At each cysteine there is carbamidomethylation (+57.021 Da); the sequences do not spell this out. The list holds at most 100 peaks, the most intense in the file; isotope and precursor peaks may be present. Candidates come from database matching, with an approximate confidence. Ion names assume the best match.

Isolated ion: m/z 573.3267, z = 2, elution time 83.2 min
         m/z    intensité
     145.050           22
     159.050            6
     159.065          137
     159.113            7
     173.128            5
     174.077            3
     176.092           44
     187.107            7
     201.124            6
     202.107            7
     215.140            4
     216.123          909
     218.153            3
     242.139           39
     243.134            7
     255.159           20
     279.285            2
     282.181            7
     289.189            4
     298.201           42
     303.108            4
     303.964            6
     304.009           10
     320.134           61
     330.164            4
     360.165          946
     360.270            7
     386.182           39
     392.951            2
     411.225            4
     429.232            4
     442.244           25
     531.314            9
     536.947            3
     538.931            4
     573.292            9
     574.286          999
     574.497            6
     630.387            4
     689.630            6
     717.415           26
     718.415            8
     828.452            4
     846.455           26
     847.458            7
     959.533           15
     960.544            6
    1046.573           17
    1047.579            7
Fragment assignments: 218.153 (y2), 289.189 (y3), 531.314 (y5), 630.387 (y6), 717.415 (y7), 846.455 (y8), 959.533 (y9), 1046.573 (y10), 187.107 (b2), 429.232 (b4), 201.124 (y2-NH3), 828.452 (y8-H2O), 282.181 (b3-H2O), 411.225 (b4-H2O), 159.113 (a2), 718.415 (y7 isotope), 847.458 (y8 isotope), 960.544 (y9 isotope), 1047.579 (y10 isotope)
Peptide call: VSLESVLEAAK
Posterior probability: 90%
Mods: none | Precursor mass error: +4.3 ppm | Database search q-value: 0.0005 | Protein: Peroxiredoxin-like 2A (prxl2a, Q6PBP3) | Species: Danio rerio | Observed mass: 1144.639 Da | Stretches of unproven order: L7-E8, A10-K11

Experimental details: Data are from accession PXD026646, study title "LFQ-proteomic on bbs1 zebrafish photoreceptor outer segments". Sample species: Danio rerio. Experimental condition: material: photoreceptor outer segments (retina); genotype: wild type sibling; time: adult, 5 months; extract: sucrose gradient enriched outer segments. Enzyme: trypsin. MS2 spectra: HCD, acquired on Q Exactive HF.